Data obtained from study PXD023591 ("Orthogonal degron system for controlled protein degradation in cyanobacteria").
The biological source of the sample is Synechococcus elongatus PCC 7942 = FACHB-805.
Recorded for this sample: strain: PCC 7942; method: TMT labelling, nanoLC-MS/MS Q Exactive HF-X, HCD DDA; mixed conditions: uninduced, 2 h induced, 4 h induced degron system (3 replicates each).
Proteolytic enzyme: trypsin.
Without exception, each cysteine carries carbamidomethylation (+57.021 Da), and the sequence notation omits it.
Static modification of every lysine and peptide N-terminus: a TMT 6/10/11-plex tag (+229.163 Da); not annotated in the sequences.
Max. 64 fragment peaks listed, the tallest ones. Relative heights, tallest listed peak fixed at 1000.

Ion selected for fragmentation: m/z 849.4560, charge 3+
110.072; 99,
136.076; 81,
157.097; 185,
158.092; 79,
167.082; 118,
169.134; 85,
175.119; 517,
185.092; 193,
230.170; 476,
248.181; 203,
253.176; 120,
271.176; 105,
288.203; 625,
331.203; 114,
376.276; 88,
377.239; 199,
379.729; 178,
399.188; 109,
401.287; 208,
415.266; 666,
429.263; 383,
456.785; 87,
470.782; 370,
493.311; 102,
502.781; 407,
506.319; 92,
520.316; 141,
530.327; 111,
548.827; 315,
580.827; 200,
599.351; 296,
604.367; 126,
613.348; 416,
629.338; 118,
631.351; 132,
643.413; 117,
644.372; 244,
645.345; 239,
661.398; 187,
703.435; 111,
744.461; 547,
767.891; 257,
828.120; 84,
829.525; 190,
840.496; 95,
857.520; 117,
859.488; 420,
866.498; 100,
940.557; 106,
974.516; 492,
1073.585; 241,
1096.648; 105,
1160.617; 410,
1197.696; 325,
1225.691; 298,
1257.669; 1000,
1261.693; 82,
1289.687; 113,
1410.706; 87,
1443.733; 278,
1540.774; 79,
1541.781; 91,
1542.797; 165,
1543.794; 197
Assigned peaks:
int(VG) 157.097
y1-17 158.092
int(PS-18) 167.082
y1 175.119
int(PS) 185.092
whole tag 230.170
y2-17 271.176
y2 288.203
b3^2 331.203
b4^2 379.729
int(PSVD) 399.188
y3 401.287
b5^2 429.263
b6^2 502.781
y4 530.327
b8^2 580.827
y11^2 629.338
y5 643.413
b3-17 644.372
b9^2 645.345
b3 661.398
y6 744.461
prec-64^3 828.120
a5 829.525
b5-17 840.496
b5 857.520
y7 859.488
b6-64 940.557
y8 974.516
y9 1073.585
b8-64 1096.648
y10 1160.617
b9-64 1225.691
y11 1257.669
a9 1261.693
b9 1289.687
y13 1443.733
y14 1542.797
y14+i 1543.794
Candidates: {"RFQPVM(+15.99)VGEPSVDDTIEILR": "very strong, 99%"}
Elemental formula: C109[13C]4H185N28[15N]O35S | Monoisotopic mass: 2545.3413 Da | Order taken from the database: R1-Q3